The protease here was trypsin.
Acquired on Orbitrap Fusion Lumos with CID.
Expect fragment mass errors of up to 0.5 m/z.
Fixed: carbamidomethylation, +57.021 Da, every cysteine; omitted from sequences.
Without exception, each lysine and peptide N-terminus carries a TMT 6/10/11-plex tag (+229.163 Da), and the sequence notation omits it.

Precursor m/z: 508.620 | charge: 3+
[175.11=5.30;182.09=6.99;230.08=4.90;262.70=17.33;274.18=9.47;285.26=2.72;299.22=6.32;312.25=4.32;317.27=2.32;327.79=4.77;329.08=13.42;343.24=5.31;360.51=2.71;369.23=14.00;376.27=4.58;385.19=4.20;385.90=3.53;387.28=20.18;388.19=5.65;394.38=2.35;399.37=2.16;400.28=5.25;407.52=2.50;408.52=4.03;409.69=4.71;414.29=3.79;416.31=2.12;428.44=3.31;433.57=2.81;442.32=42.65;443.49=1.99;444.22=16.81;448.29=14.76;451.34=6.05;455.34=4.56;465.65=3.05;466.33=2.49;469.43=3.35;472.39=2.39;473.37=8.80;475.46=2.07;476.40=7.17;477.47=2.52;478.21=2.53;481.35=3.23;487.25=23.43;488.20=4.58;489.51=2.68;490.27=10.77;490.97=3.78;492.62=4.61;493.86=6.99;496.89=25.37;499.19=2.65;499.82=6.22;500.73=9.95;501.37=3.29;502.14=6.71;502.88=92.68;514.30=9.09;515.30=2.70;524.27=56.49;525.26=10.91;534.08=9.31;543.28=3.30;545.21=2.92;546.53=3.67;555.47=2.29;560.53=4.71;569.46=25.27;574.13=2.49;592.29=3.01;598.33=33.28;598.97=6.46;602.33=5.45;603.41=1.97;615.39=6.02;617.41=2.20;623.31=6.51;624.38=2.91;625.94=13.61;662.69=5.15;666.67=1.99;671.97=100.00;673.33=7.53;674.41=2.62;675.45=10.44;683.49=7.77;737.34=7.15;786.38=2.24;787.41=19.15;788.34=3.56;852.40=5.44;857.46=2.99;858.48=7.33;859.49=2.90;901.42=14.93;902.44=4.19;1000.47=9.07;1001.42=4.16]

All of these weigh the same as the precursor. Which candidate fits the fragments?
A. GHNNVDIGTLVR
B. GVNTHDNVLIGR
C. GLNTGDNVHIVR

The answer is GLNTGDNVHIVR, option C.

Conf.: very high
Peak assignments:
175.11  y1
274.18  y2
387.28  y3
524.27  y4
262.70  y4^2
623.31  y5
737.34  y6
852.40  y7
400.28  b2
514.30  b3
615.39  b4
787.41  b6
901.42  b7
1000.47  b8
500.73  b8^2
569.46  b9^2
625.94  b10^2
675.45  b11^2
496.89  y9-H2O^2
598.33  b4-NH3
442.32  b7-H2O^2
369.23  y6^2 or y3-H2O
502.88  prec-H2O^3
388.19  y3 13C
515.30  b3 13C
525.26  y4 13C
624.38  y5 13C
788.34  b6 13C
902.44  b7 13C
1001.42  b8 13C